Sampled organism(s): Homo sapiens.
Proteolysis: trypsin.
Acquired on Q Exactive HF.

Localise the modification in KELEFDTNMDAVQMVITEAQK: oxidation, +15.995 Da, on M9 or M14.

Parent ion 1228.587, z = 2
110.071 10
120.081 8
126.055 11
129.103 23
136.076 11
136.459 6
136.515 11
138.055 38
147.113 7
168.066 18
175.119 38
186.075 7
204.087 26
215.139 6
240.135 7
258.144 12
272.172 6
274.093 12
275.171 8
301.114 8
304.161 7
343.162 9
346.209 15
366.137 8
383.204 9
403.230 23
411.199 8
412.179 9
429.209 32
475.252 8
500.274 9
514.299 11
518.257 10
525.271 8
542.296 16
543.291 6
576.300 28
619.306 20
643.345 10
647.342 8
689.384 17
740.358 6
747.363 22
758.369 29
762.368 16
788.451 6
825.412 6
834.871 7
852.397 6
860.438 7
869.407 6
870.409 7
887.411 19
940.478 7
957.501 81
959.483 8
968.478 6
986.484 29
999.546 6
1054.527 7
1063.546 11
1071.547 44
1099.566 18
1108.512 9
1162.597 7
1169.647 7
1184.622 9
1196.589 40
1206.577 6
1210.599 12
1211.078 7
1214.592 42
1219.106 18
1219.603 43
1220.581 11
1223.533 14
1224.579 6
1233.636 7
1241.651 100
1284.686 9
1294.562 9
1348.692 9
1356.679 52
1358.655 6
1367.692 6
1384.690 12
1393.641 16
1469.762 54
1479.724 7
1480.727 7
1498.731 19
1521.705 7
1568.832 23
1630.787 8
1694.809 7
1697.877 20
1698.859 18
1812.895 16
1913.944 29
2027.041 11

The signal assigned to y9 at 1063.546, b10 at 1223.533 and b12 at 1393.641 is compatible with M14 and not with M9. Modification site M14, peptide KELEFDTNMDAVQM[+15.9949]VITEAQK.

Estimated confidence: confident
What each peak is: 120.081 -> imm. F; 129.103 -> y1-18; 147.113 -> y1; 240.135 -> b2-18; 258.144 -> b2; 275.171 -> y2; 346.209 -> y3; 475.252 -> y4; 500.274 -> b4; 576.300 -> y5; 647.342 -> b5; 689.384 -> y6; 740.358 -> y13^2; 762.368 -> b6; 788.451 -> y7; 834.871 -> b14^2; 999.546 -> y9-64; 1063.546 -> y9; 1108.512 -> b9; 1162.597 -> y10; 1169.647 -> y11-64; 1196.589 -> precursor-64^2; 1219.603 -> precursor-18^2; 1223.533 -> b10; 1233.636 -> y11; 1284.686 -> y12-64; 1294.562 -> b11; 1348.692 -> y12; 1393.641 -> b12; 1479.724 -> y13; 1480.727 -> y13 iso1; 1521.705 -> b13; 1694.809 -> y15